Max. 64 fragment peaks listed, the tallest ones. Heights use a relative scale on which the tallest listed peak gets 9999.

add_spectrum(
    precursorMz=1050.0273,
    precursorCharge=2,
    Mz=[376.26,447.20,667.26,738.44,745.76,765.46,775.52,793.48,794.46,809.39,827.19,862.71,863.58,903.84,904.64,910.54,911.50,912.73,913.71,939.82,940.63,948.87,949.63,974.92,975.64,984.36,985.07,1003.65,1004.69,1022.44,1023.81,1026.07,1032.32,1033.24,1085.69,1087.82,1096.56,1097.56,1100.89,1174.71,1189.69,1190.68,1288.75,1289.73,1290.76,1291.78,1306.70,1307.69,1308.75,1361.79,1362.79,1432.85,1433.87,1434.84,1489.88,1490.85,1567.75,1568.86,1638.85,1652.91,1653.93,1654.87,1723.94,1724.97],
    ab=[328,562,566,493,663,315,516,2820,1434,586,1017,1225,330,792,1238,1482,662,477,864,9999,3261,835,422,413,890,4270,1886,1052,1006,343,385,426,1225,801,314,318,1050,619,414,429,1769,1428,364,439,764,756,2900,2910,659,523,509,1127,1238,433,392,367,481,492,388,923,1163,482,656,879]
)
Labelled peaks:
376.26	y4+
447.20	y5+ +A
667.26	y7+ +GY
738.44	y8+ +A
809.39	y9+ +A
910.54	y10+ +T
1096.56	y11+ +W
1306.70	y13+ +PL
1567.75	y16+ +GGF
1638.85	y17+ +A
793.48	b8+
1003.65	b10+ +PL
1189.69	b11+ +W
1290.76	b12+ +T
1361.79	b13+ +A
1432.85	b14+ +A
1489.88	b15+ +G
1652.91	b16+ +Y
1723.94	b17+ +A
1288.75	y13-H2O+
1289.73	y13-NH3+
775.52	b8-H2O+
765.46	a8+
975.64	a10+
794.46	b8+ 13C
911.50	y10+ 13C
1097.56	y11+ 13C
1190.68	b11+ 13C
1291.78	b12+ 13C
1307.69	y13+ 13C
1362.79	b13+ 13C
1433.87	b14+ 13C
1490.85	b15+ 13C
1568.86	y16+ 13C
1653.93	b16+ 13C
Likeliest peptide: LYALAGGFPLWTAAGYATAAN
Match confidence: secure, 99%
Modified residues: none | Theoretical neutral mass: 2098.0524 Da | Error: -5.9 ppm | Intensity explained: 48% | Backbone bonds with an ion: 11 of 20 | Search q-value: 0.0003 | Source protein: Uncharacterized protein (CHLRE_01g028850v5, A8HQC6) | Location: 156-176 | Observed mass: 2098.040 Da | Stretches of unproven order: L1-L4, G6-F8, P9-L10, T18-N21

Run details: The sample was prepared from Chlamydomonas reinhardtii. Co-fractionation mass spectrometry (CF-MS) of Chlamydomonas reinhardtii native protein extracts, used to find conserved plant protein complexes. Whole-organism extract of strain UTEX 90 was separated by size exclusion and by ion exchange chromatography. An attempted nuclear extract of the cell-wall-less strain UTEX 2337 was separated by size exclusion. Each fraction was analysed by LC-MS/MS. Experimental condition: run type: fraction series; strain: UTEX 2337 (cell wall-less); material: whole cells; extract: nuclear extract (CelLytic PN kit); method: size exclusion fractionation (BioSep-SEC-s4000), Orbitrap Fusion; fraction: 34. Protease: trypsin. Fragment m/z values are accurate only to about 0.5.